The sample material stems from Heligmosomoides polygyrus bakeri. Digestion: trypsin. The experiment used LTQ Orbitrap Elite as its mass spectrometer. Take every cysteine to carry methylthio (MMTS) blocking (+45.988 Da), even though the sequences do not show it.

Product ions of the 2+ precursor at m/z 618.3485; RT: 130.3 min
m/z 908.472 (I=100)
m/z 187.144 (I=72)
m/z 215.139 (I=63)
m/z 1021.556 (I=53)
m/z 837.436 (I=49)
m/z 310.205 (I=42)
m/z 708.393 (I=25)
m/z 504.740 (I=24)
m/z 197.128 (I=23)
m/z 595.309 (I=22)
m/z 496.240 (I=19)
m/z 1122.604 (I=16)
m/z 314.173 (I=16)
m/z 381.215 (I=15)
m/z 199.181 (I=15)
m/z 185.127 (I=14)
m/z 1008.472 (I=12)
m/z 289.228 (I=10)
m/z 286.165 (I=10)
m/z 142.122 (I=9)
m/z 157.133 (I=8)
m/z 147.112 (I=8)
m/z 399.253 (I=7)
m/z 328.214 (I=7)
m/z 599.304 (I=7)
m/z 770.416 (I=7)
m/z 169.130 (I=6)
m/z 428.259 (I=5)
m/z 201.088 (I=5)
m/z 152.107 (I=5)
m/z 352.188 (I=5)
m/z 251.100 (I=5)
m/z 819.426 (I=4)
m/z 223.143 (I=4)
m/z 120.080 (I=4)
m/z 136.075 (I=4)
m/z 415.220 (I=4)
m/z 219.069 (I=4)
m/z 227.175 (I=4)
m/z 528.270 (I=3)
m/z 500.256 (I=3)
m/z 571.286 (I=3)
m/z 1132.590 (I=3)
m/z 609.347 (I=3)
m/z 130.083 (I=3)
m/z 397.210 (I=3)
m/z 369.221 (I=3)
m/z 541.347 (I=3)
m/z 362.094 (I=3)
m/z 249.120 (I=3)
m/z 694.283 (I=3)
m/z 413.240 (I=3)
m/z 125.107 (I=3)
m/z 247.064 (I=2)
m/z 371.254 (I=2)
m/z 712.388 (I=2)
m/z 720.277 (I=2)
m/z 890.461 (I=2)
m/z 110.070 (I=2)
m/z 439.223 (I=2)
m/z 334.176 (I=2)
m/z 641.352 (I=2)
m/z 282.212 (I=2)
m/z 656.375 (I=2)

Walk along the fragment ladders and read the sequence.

For precursor m/z 618.3485 and charge 2+: neutral mass 1234.682 Da.

The y-ion series, read from the C-terminus, with a start of 19.018 (water plus a proton):
y1 147.112: +128.094 = K
y3 381.215: +234.103 = possibly A + Y, or F + S, or H + P
y4 496.240: +115.025 = D
y5 595.309: +99.069 = V
y6 708.393: +113.084 = L/I
y7 837.436: +129.043 = E
y8 908.472: +71.036 = A
y9 1021.556: +113.084 = L/I
y10 1122.604: +101.048 = T
Interval from the last y ion to the full peptide (MH+): 113.09 = L/I

What the steps support is LTLAELVD<gap 234.103>K; they leave the rest open. L stands for leucine or isoleucine, which have the same mass.

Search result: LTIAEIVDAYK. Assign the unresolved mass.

234.103 Da is AY, whose residues add up to 234.100.
The whole peptide comes to 1234.681 Da, against 1234.682 measured.

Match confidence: 99%
Ions assigned: immonium Y (136.075), y1 (147.112), internal IA-CO (157.133), internal IA (185.127), a2 (187.144), b2-H2O (197.128), internal AE (201.088), b2 (215.139), internal IAE (314.173), y3 (381.215), internal AEIV (413.240), internal TIAE (415.220), y4 (496.240), y5 (595.309), p-H2O++ (609.347), y6 (708.393), y7-H2O (819.426), y7 (837.436), y8-H2O (890.461), y8 (908.472), y9 (1021.556), y10 (1122.604)